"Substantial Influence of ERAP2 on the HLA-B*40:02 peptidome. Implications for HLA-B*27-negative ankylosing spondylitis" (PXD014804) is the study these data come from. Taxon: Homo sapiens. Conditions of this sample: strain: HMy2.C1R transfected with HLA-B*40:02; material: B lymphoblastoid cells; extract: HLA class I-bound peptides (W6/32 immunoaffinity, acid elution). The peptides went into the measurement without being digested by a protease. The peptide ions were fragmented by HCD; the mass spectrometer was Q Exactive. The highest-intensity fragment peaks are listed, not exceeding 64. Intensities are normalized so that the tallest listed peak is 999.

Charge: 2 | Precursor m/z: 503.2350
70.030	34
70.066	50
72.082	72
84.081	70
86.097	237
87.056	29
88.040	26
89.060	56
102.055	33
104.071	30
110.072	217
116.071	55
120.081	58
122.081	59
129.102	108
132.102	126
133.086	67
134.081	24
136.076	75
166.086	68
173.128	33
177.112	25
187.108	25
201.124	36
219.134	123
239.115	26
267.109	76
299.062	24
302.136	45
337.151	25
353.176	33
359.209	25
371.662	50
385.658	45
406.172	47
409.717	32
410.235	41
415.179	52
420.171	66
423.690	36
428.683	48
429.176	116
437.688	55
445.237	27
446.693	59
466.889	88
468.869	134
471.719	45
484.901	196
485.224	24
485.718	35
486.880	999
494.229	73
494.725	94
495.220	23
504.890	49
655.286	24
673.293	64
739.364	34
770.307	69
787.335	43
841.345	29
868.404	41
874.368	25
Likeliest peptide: HEKYDNSL (0.99)
Modified residues: none
Calculated mass: 1004.4563 Da
Explained intensity: 39%
Backbone bonds with an ion: 5 of 7
From protein: Glyceraldehyde-3-phosphate dehydrogenase (GAPDH, P04406)
Taxon: Homo sapiens
Precursor neutral mass: 1004.455 Da
Explained peaks:
132.102,y1+
219.134,y2+
739.364,y6+
868.404,y7+
267.109,b2+
673.293,b5+
337.151,b5++
787.335,b6+
874.368,b7+
437.688,b7++
201.124,y2-H2O+
655.286,b5-H2O+
770.307,b6-NH3+
385.658,b6-NH3++
428.683,b7-H2O++
429.176,b7-NH3++
239.115,a2+
494.229,precursor-H2O++
494.725,precursor-NH3++
84.081,Imm-K-NH3
86.097,Imm-L/I
87.056,Imm-N
88.040,Imm-D
102.055,Imm-E
110.072,Imm-H
136.076,Imm-Y